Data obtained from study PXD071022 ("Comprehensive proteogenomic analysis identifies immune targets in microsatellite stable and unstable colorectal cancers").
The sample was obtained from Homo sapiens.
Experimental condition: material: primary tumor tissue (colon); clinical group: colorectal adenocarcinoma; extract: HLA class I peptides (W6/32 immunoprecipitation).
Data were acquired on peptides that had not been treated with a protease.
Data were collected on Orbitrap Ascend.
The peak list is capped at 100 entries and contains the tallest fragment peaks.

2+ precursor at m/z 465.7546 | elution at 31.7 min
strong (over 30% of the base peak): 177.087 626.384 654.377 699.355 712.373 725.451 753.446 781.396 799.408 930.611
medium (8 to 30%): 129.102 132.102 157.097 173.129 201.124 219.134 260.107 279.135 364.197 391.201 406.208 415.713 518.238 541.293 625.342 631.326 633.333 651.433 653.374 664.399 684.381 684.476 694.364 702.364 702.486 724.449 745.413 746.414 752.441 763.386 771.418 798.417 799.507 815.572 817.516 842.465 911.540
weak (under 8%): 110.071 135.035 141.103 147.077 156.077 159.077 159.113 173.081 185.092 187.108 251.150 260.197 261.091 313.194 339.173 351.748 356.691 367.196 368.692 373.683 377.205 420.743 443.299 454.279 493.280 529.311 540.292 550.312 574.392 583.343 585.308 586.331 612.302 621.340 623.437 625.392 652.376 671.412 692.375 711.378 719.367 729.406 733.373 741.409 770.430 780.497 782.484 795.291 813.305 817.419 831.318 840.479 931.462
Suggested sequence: SPIRGNSSL [firm, 99%]
Chemical formula: C38H67N13O14
Explained intensity: 22%
Backbone bonds with an ion: 6 of 8
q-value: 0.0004
From protein: Inactive N-acetylated-alpha-linked acidic dipeptidase-like protein 2 (NAALADL2, Q58DX5)
Protein's organism: Homo sapiens
Interpreted peaks:
- y1, 132.10
- a2, 157.10
- b2, 185.09
- y2-H2O, 201.12
- y2, 219.13
- b7 2+, 356.69
- b8-H2O 2+, 391.20
- b4, 454.28
- b6, 625.34
- y6, 633.33
- a7, 684.38
- b7-H2O, 694.36
- b7, 712.37
- y7, 746.41
- a8, 771.42
- b8-H2O, 781.40
- b8, 799.41